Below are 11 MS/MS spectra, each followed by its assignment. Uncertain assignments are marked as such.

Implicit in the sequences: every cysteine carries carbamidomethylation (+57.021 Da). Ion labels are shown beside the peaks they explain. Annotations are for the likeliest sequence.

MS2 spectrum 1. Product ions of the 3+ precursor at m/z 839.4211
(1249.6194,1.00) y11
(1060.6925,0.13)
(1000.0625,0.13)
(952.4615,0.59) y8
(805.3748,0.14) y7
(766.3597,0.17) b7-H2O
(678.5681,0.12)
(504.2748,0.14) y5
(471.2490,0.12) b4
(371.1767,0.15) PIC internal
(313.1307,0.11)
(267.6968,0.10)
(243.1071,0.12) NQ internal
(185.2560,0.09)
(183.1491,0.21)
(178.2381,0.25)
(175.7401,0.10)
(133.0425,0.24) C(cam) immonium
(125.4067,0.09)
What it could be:
* EDLLNQALPICPSLFDWTANAK	tentative

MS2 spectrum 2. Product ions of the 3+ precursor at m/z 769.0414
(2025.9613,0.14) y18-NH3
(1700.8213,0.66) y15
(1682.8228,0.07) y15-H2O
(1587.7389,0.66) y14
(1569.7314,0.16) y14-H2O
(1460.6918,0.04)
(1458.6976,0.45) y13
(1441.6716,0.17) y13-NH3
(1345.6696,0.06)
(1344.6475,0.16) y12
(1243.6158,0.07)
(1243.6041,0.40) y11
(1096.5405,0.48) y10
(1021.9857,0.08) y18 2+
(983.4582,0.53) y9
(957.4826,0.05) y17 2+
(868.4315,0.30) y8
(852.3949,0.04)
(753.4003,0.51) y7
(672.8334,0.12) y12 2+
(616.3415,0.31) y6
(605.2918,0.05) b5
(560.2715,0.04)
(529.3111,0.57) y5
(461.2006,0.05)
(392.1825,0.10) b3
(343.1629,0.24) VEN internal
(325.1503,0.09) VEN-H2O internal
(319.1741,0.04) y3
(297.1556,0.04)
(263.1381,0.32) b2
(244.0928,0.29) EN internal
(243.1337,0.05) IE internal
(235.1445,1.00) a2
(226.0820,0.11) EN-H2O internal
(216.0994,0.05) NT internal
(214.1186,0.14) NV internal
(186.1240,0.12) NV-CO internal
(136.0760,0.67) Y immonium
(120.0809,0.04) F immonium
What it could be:
* YVENVIENTFLDDHSPLSGR	confident
Formula: C101H153N27O35; Calculated mass: 2304.1022 Da; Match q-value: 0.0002; Protein match: Uncharacterized protein LOC113502786 isoform X1 (LOC113502786, A0A7E5WHV9); Position in protein: 873-892

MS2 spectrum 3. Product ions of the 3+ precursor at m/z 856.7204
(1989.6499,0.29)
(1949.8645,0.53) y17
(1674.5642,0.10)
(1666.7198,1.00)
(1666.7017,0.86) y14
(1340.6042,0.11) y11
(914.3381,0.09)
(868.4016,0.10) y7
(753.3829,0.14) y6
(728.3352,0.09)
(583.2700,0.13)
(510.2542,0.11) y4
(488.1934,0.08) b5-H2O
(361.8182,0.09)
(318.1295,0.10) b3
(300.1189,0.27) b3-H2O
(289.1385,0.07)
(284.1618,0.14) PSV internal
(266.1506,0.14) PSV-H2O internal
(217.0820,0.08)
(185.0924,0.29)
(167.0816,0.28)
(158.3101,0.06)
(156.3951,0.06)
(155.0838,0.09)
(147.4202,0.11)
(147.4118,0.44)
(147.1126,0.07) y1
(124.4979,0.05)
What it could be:
* TSETSIPSVPDNDEDLDKDYAEK	fairly confident
Formula: C107H166N26O47; Calculated mass: 2567.1399 Da; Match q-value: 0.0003

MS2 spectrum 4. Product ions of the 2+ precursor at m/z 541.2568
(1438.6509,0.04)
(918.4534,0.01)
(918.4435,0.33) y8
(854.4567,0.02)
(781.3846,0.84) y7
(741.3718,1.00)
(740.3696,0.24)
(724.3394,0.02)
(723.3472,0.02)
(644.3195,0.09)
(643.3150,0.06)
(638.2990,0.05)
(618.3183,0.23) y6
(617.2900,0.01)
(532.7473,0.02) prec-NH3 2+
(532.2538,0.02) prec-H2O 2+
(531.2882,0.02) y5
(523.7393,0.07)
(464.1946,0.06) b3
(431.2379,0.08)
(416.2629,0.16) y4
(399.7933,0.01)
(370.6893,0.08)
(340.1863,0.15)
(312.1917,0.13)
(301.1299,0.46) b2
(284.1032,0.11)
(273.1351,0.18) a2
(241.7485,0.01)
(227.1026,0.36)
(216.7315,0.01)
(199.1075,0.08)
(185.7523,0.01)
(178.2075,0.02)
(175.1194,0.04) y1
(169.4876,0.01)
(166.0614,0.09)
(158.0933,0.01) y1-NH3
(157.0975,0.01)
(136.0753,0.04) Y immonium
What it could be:
* YHYSDAGLR	confident
Formula: C48H68N14O15; Calculated mass: 1080.4989 Da; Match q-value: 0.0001; Protein match: SWI/SNF-related matrix-associated actin-dependent regulator of chromatin subfamily A containing DEAD/H box 1 homolog (LOC113501741, A0A7E5WDG9); Position in protein: 646-654

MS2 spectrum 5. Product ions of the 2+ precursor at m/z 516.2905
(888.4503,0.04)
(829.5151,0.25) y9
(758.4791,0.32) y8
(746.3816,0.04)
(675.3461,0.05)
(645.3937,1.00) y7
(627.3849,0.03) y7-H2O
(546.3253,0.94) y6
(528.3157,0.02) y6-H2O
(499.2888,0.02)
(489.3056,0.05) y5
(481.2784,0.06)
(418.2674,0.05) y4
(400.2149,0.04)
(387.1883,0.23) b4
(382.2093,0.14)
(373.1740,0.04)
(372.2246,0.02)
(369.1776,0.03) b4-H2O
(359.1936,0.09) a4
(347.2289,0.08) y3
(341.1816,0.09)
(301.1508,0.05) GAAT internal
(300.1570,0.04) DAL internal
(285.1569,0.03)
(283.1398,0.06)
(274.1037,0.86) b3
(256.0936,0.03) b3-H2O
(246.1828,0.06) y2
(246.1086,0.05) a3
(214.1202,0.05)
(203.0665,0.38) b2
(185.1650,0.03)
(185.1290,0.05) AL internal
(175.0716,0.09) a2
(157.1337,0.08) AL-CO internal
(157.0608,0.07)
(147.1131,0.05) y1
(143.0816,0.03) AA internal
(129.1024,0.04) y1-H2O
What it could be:
* SDALVGAATVK	confident
Formula: C44H78N12O16; Calculated mass: 1030.5659 Da; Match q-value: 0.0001; Protein match: Coiled-coil and C2 domain-containing protein 1-like isoform X1 (LOC113508184, A0A7E5X3I3); Position in protein: 796-806

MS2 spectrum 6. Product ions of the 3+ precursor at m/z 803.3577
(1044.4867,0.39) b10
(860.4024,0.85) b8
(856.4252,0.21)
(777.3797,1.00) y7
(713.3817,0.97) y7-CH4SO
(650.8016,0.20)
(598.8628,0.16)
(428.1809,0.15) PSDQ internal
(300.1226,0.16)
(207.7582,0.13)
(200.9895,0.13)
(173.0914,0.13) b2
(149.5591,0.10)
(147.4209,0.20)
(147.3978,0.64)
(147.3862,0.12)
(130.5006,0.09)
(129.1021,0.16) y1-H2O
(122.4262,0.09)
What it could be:
* ATDTDKVEPSPSDQCPLSEGM(+15.99)K	tentative

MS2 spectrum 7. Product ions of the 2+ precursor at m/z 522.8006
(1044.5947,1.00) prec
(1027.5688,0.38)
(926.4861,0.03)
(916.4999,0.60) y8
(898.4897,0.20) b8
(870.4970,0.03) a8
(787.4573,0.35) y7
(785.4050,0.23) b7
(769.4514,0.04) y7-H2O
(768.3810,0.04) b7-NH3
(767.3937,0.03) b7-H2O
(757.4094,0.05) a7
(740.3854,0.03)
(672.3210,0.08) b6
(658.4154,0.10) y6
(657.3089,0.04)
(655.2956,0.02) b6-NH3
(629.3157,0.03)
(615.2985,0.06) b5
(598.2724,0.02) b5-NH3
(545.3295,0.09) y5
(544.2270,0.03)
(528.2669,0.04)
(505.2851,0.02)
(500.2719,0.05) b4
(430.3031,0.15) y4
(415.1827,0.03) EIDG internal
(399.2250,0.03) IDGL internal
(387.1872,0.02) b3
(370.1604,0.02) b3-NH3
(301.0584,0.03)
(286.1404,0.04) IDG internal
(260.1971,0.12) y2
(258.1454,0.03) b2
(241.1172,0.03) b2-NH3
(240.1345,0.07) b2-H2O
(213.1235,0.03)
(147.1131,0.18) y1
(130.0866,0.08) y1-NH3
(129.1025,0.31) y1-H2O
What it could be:
* KEEIDGLLK	confident
Formula: C46H81N11O16; Calculated mass: 1043.5863 Da; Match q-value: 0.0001

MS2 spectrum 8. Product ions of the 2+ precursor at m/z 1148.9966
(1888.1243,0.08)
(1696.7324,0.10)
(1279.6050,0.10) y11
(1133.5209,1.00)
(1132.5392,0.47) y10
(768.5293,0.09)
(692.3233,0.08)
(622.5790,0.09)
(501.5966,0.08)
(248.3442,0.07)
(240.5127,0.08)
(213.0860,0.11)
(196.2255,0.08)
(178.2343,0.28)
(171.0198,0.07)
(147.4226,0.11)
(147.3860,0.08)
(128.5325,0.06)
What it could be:
* EIPDFGDDEFPNMVCVEAGR	tentative

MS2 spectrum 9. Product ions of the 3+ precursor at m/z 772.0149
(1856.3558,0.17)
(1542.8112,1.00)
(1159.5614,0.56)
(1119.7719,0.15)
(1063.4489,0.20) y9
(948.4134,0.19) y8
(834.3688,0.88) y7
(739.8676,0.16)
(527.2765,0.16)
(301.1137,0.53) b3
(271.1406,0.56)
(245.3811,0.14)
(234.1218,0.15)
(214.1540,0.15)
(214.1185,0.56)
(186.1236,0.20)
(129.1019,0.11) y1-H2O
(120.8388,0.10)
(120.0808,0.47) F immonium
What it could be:
* ANDINFATSAFVDNPDTDCVK	tentative

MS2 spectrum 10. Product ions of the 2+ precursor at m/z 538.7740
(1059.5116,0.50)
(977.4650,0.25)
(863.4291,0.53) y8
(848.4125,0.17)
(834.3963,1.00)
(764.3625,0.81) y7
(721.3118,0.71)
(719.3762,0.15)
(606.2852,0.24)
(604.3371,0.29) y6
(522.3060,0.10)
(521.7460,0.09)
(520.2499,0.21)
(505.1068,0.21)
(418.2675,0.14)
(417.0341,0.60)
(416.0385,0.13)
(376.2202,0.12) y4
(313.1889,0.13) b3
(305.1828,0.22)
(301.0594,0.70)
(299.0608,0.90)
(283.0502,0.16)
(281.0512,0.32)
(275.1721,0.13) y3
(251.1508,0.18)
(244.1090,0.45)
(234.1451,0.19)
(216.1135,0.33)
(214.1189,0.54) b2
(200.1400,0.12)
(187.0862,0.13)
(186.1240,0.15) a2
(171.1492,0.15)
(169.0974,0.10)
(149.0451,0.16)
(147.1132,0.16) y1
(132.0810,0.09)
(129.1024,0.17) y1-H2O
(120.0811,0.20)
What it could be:
* VNVCDLTAGK	confident
Formula: C44H77N13O16S; Calculated mass: 1075.5332 Da; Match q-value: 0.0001

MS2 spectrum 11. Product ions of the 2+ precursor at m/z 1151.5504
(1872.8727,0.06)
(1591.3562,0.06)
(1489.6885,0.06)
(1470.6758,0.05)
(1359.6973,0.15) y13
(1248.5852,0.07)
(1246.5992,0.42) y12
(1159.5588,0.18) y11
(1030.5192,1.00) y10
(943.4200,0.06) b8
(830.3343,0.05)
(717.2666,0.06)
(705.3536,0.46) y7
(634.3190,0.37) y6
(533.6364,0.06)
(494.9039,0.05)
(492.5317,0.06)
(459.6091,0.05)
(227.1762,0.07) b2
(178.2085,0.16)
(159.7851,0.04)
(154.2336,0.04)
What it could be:
* LLLDDDEELSEPIDAPSTSSR	fairly confident
Formula: C96H156N24O41; Calculated mass: 2301.0860 Da; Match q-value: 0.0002; Protein match: Glutathione S-transferase C-terminal domain-containing protein homolog (LOC113508878, A0A7E5X3N4); Position in protein: 407-427

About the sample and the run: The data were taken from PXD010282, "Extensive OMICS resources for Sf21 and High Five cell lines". Organisms in this study: Spodoptera frugiperda and Trichoplusia ni. Digestion: trypsin. Fragment peaks have been charge-reduced to 1+ wherever their charge could be determined.